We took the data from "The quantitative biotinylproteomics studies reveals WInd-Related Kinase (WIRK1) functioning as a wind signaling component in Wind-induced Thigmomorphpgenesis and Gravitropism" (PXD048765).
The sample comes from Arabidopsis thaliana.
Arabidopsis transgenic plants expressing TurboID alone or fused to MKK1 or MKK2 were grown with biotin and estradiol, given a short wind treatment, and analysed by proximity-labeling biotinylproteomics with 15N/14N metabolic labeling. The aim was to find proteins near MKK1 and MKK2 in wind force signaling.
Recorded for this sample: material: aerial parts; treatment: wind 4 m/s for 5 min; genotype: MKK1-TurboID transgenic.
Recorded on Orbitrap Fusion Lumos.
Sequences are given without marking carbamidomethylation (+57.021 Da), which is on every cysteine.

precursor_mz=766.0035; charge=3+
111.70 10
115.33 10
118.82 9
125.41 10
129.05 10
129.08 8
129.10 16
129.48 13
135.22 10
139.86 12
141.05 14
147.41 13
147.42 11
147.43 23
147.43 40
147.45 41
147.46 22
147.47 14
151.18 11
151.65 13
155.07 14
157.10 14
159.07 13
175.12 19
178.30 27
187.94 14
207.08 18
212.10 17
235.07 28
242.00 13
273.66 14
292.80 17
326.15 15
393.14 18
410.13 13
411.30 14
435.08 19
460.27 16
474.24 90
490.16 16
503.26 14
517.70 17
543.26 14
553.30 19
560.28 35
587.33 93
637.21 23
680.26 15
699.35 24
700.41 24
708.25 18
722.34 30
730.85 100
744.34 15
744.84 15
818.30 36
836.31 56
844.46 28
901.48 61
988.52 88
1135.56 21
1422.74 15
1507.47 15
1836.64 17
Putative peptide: M(ox)SGTDEAQPNNM(ox)SGGSIIGQNR
ID confidence: almost certain
Elemental formula: C88H146N30O38S2 | Calculated monoisotopic mass: 2294.9856 Da | Precursor error: +1.3 ppm | Bonds covered: 13 of 21 | Order taken from the database: M1-S2, G3-T4, D5-E6, P9-N11, G15-S16, G19-N21
Annotated peaks: y14^2 = 730.85, y5 = 587.33, y4 = 474.24, y10 = 988.52, y9 = 901.48, b8 = 836.31, b8-18 = 818.30, y14-17^2 = 722.34, y8 = 844.46, b2 = 235.07, y6 = 700.41, b6 = 637.21, y11 = 1135.56, y1 = 175.12, b4 = 393.14, a2 = 207.08, b7 = 708.25, int. PN = 212.10, b5-18 = 490.16, a7 = 680.26, int. PNN = 326.15